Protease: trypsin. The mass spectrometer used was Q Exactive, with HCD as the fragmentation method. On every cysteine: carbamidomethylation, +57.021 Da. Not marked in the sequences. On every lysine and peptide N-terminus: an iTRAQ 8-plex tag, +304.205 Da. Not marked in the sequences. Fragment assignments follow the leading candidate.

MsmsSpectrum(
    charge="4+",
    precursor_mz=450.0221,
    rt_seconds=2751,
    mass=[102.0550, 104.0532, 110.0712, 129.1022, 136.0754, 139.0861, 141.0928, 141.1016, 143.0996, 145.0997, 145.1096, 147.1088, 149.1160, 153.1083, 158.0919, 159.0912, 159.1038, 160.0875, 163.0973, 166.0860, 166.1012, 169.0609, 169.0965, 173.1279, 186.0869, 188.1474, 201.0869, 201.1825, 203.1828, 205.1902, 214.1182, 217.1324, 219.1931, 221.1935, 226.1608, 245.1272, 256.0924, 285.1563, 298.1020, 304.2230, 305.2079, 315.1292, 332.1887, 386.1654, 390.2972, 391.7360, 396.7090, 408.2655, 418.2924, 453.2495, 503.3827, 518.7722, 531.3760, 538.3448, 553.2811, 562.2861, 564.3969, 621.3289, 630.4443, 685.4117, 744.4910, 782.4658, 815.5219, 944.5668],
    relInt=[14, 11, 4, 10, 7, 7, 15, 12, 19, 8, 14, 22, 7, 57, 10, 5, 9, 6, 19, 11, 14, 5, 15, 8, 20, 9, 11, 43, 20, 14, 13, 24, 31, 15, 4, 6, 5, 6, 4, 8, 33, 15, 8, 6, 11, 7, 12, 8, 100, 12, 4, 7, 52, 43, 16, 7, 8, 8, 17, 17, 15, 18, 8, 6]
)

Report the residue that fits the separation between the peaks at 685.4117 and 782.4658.
The separation is 97.0541, consistent with proline (P) at residue mass 97.0528.

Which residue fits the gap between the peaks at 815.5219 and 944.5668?
Observed difference: 129.0449. Matching residue: glutamate (E). Residue mass: 129.0426.

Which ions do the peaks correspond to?
226.1608 -> y1++ +K; 538.3448 -> y2 +S; 685.4117 -> y3 +F; 782.4658 -> y4 +P; 391.7360 -> y4++; 418.2924 -> b1 +I; 531.3760 -> b2 +L; 630.4443 -> b3 +V; 744.4910 -> b4 +N; 815.5219 -> b5 +A; 944.5668 -> b6 +E; 390.2972 -> a1; 503.3827 -> a2; 315.1292 -> internal NAE; 386.1654 -> internal NAEA; 102.0550 -> imm(E); 305.2079 -> whole tag

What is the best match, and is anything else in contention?
ILVNAEAPFSK
Estimated probability: 99%

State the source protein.
Large ribosomal subunit protein eL22 (PCOR1329_LOCUS67024, A0ABN9WJR8, Prorocentrum cordatum), residues 69 to 79.